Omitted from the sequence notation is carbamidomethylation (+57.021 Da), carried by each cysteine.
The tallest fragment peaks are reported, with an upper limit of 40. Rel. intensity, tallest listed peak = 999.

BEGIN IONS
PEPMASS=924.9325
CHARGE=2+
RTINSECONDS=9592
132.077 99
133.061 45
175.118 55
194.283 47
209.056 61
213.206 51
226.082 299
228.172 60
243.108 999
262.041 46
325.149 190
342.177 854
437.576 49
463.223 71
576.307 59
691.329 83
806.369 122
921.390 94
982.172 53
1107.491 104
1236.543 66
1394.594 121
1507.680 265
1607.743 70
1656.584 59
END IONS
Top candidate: NQVLSAESVDDDISSNR - confident
Mods: none
Molecular formula: C73H121N23O33
Theoretical neutral mass: 1847.8497 Da
Explained intensity: 84%
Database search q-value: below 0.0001
Source protein: HP domain-containing protein (TRIADDRAFT_29447, B3S5C6)
Stretches of unproven order: N1-Q2, S5-A6, S8-V9, S14-N16
Matched peaks:
175.118	y1
226.082	b2-NH3
243.108	b2
325.149	b3-NH3
342.177	b3
463.223	y4
576.307	y5
691.329	y6
806.369	y7
921.390	y8
1107.491	y10
1236.543	y11
1394.594	y13
1507.680	y14

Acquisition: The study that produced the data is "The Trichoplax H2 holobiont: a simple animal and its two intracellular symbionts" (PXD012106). Organism(s): Trichoplax sp. H2. Sample details: material: whole animals. Protease for the digest: trypsin. Mass spectrometer Q Exactive, fragmentation HCD.